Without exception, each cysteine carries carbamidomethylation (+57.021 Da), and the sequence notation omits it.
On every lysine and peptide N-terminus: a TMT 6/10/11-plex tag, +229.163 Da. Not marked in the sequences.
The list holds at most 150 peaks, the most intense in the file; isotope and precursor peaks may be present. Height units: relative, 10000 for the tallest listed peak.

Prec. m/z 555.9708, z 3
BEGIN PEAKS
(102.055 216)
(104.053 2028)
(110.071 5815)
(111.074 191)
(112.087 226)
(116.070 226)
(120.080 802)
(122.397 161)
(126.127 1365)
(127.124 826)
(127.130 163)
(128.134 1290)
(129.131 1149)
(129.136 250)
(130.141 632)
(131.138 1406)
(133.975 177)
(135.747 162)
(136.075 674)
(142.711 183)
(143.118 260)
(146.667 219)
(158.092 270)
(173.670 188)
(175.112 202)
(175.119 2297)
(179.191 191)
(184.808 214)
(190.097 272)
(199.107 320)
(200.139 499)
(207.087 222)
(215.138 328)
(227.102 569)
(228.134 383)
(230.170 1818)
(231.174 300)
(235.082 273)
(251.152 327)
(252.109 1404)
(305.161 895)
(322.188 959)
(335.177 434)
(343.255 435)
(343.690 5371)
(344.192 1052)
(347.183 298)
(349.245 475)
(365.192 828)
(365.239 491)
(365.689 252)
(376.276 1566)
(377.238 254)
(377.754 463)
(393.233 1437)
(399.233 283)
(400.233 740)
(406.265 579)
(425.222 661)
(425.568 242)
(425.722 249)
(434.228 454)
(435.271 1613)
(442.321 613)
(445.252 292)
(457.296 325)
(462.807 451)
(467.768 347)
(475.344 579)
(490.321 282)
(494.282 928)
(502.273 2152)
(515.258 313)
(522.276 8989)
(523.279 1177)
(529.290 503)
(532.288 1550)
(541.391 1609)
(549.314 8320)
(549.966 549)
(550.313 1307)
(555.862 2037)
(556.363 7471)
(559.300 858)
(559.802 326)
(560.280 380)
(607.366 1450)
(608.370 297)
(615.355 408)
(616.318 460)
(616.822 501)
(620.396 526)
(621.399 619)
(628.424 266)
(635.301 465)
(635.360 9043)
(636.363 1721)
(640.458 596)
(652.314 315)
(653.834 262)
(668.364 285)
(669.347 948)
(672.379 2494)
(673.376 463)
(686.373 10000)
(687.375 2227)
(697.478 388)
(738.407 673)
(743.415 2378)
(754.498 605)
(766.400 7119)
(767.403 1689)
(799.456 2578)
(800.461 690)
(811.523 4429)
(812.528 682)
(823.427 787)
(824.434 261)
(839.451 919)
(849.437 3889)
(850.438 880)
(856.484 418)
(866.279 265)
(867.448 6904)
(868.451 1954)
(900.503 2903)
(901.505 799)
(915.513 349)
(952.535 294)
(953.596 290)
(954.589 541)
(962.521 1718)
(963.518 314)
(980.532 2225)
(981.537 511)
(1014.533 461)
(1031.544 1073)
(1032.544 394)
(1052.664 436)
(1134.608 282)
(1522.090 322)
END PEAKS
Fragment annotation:
102.06,immonium E
104.05,immonium M
110.07,immonium H
111.07,immonium H 13C
112.09,immonium R-NH3
120.08,immonium F
126.13,reporter
127.12,reporter
127.13,reporter
128.13,reporter
129.13,reporter
129.14,reporter
130.14,reporter
131.14,reporter
136.08,immonium Y
158.09,y1-NH3
175.12,y1
200.14,internal NL-CO
215.14,internal TI
228.13,internal NL
230.17,tag ion
231.17,tag ion 13C
251.15,internal IH
252.11,internal HN
305.16,y2-NH3
322.19,y2
335.18,y5-NH3++
343.69,y5++
344.19,y5++ 13C
365.19,internal IHN
365.24,a1
393.23,b1
400.23,y6++
435.27,y3
494.28,a2
522.28,b2
523.28,b2 13C
532.29,y4-NH3
549.31,y4
549.97,precursor-H2O+++
550.31,y4 13C
559.30,b7++
559.80,b7++ 13C
607.37,a3
608.37,a3 13C
616.32,b8++
616.82,b8++ 13C
635.36,b3
636.36,b3 13C
669.35,y5-NH3
686.37,y5
687.38,y5 13C
738.41,a4
766.40,b4
767.40,b4 13C
799.46,y6
800.46,y6 13C
839.45,a5
849.44,b5-H2O
850.44,b5-H2O 13C
867.45,b5
868.45,b5 13C
900.50,y7
901.51,y7 13C
952.54,a6
962.52,b6-H2O
963.52,b6-H2O 13C
980.53,b6
981.54,b6 13C
1031.54,y8
1032.54,y8 13C
Proposed sequence: YEIMTIHNLFR
Probability correct: 99%
Competing matches: -
PTMs: only the fixed ones
Chemical formula: C74[13C]4H121N18[15N]O19S
Calculated mass: 1664.8911 Da
Precursor mass error: -0.3 ppm
Intensity explained: 73%
Bonds covered: 10 of 10
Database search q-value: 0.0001
Protein: Serpin domain-containing protein (SERPIND1, A0ABI8AET7)
Position in protein: 190-200
Taxon: Felis catus
Measured neutral mass: 1664.891 Da
Residues whose order the peaks leave open: none

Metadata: The material is from Felis catus. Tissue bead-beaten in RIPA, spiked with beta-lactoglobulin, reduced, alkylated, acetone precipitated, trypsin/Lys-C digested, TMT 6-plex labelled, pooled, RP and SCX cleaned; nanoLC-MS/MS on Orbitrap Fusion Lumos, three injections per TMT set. Sample details: material: kidney medulla. The digestion used trypsin. What were the spectra measured on? Orbitrap Fusion Lumos.